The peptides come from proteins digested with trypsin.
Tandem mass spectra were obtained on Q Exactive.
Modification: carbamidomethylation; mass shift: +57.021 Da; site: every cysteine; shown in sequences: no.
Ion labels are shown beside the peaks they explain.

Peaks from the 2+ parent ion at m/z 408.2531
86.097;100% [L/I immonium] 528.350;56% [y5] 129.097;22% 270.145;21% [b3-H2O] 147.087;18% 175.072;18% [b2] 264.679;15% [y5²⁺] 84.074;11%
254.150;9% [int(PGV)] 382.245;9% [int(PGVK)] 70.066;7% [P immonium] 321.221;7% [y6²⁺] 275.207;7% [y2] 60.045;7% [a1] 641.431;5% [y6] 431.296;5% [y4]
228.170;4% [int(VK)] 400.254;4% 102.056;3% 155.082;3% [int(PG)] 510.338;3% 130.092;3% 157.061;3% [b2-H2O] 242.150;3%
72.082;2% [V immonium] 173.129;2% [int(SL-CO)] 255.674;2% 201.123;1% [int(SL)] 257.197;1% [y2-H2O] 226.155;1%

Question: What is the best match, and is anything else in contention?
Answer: SSLPGVKK
Estimated probability: 0.99

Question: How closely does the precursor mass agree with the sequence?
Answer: Calc. m/z 408.2529, error +0.5 ppm.

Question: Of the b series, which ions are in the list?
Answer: b2.